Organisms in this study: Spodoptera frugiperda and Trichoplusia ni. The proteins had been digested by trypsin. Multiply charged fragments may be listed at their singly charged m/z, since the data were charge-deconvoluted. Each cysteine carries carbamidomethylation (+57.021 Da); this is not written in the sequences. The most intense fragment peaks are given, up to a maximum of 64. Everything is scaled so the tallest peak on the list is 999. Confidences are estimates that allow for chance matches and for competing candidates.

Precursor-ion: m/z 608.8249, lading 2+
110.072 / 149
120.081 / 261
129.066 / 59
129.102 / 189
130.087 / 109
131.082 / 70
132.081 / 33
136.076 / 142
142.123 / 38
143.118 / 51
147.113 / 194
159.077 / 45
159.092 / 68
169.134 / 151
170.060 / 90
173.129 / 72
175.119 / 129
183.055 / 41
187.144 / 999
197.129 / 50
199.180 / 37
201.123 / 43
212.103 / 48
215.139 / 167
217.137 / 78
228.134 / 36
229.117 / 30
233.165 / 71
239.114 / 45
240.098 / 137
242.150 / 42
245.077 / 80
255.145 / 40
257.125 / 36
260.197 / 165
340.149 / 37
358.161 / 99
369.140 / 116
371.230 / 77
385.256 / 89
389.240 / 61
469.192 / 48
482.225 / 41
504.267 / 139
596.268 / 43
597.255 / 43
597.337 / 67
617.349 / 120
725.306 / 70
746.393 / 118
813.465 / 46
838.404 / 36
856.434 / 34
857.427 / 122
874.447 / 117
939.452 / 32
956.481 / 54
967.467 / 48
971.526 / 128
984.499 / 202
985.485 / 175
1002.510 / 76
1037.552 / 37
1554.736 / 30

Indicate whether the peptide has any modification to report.
No modifications to list.

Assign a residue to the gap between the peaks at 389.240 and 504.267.
The residue matching the gap of 115.027 is aspartate (D), residue mass 115.027.

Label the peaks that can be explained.
147.113 y_1 | 260.197 y_2 | 389.240 y_3 | 504.267 y_4 | 617.349 y_5 | 746.393 y_6 | 874.447 y_7 | 1002.510 y_8 | 215.139 b_2 | 129.102 y_1-H2O | 130.087 y_1-NH3 | 371.230 y_3-H2O | 856.434 y_7-H2O | 857.427 y_7-NH3 | 984.499 y_8-H2O | 985.485 y_8-NH3 | 197.129 b_2-H2O | 187.144 a_2 | 201.123 internal LD-CO | 229.117 internal LD | 242.150 internal LQ | 245.077 internal DE | 257.125 internal QQ | 340.149 internal ELD-H2O | 358.161 internal ELD

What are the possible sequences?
{"TLQQELDELK": "99%"}

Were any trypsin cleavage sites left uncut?
None.

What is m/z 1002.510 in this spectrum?
The identity of the m/z 1002.510 peak is y_8: the last 8 residues (QQELDELK), charge 1+.